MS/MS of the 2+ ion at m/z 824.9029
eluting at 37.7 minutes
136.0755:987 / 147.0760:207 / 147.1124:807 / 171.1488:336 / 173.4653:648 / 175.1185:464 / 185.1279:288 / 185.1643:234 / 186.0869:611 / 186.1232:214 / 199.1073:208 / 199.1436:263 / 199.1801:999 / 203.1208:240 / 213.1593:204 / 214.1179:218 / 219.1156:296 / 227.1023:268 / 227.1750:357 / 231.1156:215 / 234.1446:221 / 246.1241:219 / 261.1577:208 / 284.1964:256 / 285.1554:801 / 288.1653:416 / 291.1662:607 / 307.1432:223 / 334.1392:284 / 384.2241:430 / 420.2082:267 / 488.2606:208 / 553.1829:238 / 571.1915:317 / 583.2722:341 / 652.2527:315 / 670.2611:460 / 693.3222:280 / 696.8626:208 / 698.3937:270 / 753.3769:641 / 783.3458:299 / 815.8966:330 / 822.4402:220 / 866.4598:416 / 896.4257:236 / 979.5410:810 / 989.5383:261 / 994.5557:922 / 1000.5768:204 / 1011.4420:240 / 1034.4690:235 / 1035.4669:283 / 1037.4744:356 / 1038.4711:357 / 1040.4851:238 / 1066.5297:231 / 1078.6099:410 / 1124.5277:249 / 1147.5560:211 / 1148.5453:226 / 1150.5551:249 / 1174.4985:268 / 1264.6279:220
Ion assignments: no assignments
Interpretation: unassigned

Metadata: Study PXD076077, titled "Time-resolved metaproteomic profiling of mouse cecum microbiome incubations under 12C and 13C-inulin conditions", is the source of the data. Proteins were subjected to digestion with trypsin. Precursors were fragmented using HCD; instrument: Orbitrap Fusion.